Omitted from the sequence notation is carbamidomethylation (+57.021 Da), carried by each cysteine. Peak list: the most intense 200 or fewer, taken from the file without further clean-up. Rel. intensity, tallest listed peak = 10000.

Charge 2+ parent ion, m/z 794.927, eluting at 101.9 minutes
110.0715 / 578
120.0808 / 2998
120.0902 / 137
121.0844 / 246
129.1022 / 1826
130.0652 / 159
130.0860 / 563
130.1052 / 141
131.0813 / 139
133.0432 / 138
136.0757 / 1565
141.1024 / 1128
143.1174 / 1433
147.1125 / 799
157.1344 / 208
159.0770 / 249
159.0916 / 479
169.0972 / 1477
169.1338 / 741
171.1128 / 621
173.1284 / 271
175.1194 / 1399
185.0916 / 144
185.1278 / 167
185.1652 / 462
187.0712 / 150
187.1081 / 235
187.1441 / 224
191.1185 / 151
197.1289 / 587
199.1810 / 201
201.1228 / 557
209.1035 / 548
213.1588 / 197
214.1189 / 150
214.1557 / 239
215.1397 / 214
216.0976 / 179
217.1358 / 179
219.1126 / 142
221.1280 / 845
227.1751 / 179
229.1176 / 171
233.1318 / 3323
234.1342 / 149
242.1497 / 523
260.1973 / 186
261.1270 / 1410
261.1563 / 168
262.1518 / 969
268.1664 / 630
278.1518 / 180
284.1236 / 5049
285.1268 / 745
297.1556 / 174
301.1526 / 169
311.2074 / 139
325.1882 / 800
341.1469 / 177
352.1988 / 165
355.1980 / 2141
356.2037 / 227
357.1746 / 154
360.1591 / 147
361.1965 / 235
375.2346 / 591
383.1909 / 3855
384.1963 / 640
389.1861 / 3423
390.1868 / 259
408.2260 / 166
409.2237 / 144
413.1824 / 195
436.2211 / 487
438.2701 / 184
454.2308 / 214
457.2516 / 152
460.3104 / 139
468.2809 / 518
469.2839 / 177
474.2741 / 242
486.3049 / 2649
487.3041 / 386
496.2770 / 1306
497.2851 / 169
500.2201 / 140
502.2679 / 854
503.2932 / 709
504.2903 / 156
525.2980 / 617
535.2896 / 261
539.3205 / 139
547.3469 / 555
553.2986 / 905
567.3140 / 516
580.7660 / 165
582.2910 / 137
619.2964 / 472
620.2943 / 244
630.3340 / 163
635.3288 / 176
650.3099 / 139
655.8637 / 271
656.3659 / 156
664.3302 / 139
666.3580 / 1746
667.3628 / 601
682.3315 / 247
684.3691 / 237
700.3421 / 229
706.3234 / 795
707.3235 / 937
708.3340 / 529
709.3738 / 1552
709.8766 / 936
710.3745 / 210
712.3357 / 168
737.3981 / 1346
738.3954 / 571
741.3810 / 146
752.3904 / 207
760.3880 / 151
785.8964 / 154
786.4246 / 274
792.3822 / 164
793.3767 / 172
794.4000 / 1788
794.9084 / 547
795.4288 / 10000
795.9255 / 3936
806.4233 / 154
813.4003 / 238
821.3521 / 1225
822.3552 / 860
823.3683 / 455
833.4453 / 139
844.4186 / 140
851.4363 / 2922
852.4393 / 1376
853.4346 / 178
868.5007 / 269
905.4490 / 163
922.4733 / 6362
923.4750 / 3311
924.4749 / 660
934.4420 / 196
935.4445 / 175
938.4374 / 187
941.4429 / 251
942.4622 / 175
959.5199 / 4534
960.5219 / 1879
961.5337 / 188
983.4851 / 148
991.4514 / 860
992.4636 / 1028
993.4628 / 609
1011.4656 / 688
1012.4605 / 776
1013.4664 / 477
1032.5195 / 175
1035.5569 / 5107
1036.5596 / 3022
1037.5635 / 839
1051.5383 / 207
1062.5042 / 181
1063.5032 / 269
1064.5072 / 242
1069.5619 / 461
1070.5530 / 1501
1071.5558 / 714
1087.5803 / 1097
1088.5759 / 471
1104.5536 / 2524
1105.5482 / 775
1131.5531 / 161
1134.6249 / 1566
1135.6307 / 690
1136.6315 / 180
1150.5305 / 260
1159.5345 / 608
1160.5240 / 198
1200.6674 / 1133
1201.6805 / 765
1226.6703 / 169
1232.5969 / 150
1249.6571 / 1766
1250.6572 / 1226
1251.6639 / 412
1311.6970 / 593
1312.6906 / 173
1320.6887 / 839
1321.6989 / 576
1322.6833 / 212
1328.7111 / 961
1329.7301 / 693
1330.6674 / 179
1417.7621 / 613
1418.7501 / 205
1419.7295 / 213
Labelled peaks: 147.1125 [y1+ +K] | 260.1973 [y2+ +I] | 460.3104 [y4+ +SL] | 547.3469 [y5+ +S] | 959.5199 [y8+ +PWE] | 1087.5803 [y9+ +Q] | 1200.6674 [y10+ +I] | 1328.7111 [y11+ +Q] | 261.1270 [b2+ +M[+15.9949]I] | 389.1861 [b3+ +Q] | 502.2679 [b4+ +I] | 630.3340 [b5+ +Q] | 129.1022 [y1-H2O+] | 130.0860 [y1-NH3+] | 1069.5619 [y9-H2O+] | 1070.5530 [y9-NH3+] | 535.2896 [y9-H2O++] | 1311.6970 [y11-NH3+] | 655.8637 [y11-H2O++] | 197.1289 [b2-CH4SO+] | 325.1882 [b3-CH4SO+] | 438.2701 [b4-CH4SO+] | 709.3738 [b6-H2O+] | 233.1318 [a2+] | 474.2741 [a4+] | 413.1824 [int PWE] | 159.0916 [imm. W] | 130.1052 [y1-H2O+ isotope] | 234.1342 [a2+ isotope] | 390.1868 [b3+ isotope] | 656.3659 [y11-H2O++ isotope] | 710.3745 [b6-H2O+ isotope] | 960.5219 [y8+ isotope] | 961.5337 [y8+ 2nd isotope] | 1071.5558 [y9-NH3+ isotope] | 1088.5759 [y9+ isotope] | 1201.6805 [y10+ isotope] | 1312.6906 [y11-NH3+ isotope]
Call: M[+15.9949]IQIQPWESSLIK (secure)
Chemical formula: C72H117N17O21S | Matched intensity: 22% | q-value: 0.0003 | Precursor neutral mass: 1587.839 Da
Likely co-fragmented peptide: ACDLHLTEAFASAGLDSGSNWR/3 at m/z 793.37, with 175.1194 [y1+] | 361.1965 [y2+] | 619.2964 [y5+] | 706.3234 [y6+] | 821.3521 [y7+] | 934.4420 [y8+] | 1062.5042 [y10+]

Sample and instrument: Proteins were cut into peptides with trypsin.